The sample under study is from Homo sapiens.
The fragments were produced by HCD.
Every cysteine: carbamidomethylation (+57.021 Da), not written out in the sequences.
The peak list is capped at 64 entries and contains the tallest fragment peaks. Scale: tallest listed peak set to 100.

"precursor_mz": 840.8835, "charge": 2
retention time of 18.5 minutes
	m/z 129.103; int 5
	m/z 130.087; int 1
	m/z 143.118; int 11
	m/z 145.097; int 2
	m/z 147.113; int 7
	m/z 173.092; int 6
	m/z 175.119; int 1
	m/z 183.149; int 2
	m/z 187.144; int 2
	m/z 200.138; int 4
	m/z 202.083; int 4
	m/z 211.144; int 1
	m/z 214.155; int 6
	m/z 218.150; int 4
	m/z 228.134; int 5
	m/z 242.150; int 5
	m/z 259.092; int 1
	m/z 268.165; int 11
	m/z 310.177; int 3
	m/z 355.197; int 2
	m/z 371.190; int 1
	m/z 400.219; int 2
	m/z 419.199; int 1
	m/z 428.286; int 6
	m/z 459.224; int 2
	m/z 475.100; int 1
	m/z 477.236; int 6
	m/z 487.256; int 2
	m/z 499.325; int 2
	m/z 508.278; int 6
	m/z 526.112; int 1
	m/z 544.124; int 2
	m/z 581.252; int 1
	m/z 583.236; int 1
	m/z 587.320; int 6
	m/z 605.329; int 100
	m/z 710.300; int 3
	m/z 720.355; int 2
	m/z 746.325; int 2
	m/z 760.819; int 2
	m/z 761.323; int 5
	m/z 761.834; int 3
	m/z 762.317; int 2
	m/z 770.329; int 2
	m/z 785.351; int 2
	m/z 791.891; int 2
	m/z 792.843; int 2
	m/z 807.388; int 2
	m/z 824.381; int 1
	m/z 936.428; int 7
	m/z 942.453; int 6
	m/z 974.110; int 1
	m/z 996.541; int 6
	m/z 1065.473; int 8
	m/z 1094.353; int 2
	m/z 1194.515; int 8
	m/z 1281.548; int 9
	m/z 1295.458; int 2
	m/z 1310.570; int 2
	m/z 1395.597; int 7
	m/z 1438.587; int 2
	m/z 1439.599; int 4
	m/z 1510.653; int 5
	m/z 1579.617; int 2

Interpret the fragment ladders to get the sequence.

From precursor m/z 840.8835 and charge 2+, the neutral mass comes to 1679.752 Da.

y series (read from the C-terminus; start 19.018, water plus a proton):
y1 147.113: +128.095 = K
y2 310.177: +163.064 = Y
y4 508.278: +198.101 = perhaps P + T (order unknown)
y5 605.329: +97.051 = P
y6 720.355: +115.026 = D
y7 807.388: +87.033 = S
y8 936.428: +129.040 = E
y9 1065.473: +129.045 = E
y10 1194.515: +129.042 = E
y11 1281.548: +87.033 = S
y12 1395.597: +114.049 = N
Remainder from the last y ion to MH+: 285.16 = perhaps E + R, or V + W (order unknown)

The b ladder begins at 1.007 (a proton) and is read from the N-terminus:
b2 173.092: +172.085 = perhaps A + T (order unknown)
b4 400.219: +227.127 = perhaps A + R, or L/I + N, or Q + V (order unknown)
b5 487.256: +87.037 = S

Joining the ladders at b 173.092 and y 1395.597: 113.08 = L/I

Partial sequence: <gap 172.085>LNSEEESDP<gap 198.101>YK. Mass does not tell L from I, so L stands for either.

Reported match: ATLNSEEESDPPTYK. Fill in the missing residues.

- AT: calculated 172.085, observed 172.085
- PT: calculated 198.100, observed 198.101
Whole peptide: calculated 1679.753 Da, measured 1679.752.

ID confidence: confident
Fragment assignments: y1-H2O = 129.103, y1-NH3 = 130.087, a2 = 145.097, y1 = 147.113, b2 = 173.092, internal-LN-CO = 200.138, internal-NS = 202.083, internal-LN = 228.134, internal-EE = 259.092, b3-H2O = 268.165, y2 = 310.177, b4 = 400.219, internal-PPTY = 459.224, b5 = 487.256, y4 = 508.278, y5-H2O = 587.320, y5 = 605.329, y6 = 720.355, y13-NH3(2+) = 746.325, y7 = 807.388, y8 = 936.428, y9 = 1065.473, y10 = 1194.515, y11 = 1281.548, y12 = 1395.597